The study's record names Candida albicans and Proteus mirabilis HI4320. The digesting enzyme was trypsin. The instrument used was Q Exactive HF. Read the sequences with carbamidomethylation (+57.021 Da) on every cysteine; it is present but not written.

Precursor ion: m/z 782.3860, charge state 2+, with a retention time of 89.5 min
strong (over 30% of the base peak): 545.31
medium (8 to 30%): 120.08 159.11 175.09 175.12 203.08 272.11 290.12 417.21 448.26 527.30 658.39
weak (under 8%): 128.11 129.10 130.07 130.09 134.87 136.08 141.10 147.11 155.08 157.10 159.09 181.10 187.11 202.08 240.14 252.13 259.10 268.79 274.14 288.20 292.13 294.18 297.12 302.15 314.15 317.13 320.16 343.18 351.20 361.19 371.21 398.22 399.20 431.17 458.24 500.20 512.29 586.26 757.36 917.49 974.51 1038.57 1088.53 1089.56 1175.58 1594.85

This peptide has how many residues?
The peptide is 15 residues long.

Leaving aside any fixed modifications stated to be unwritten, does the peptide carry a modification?
No, there is none to report.

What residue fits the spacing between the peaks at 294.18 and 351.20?
Observed 57.02, residue mass 57.02, matched to glycine (G).

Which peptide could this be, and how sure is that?
#1 MASVSNGMQLPPGFK	99%

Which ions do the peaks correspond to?
545.31 [y5], 272.11 [b3-H2O], 448.26 [y4], 175.09 [a2], 290.12 [b3], 203.08 [b2], 159.11 [internal-SV-CO], 658.39 [y6], 120.08 [F immonium], 399.20 [internal-PPGF], 351.20 [y3], 187.11 [internal-SV], 129.10 [y1-H2O], 147.11 [y1], 155.08 [internal-PG], 130.09 [y1-NH3], 302.15 [internal-PGF], 294.18 [y2], 1175.58 [y11], 974.51 [y9], 259.10 [internal-SNG], 202.08 [internal-SN], 317.13 [internal-GMQ], 252.13 [internal-PPG], 431.17 [internal-NGMQ], 274.14 [internal-SVS], 917.49 [y8]

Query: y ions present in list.
y1, y2, y3, y4, y5, y6, y8, y9 and y11.

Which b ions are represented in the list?
b2 and b3.

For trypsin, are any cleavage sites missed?
None were missed.

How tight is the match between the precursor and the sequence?
From the calculated m/z, 782.3865, an error of -0.7 ppm follows.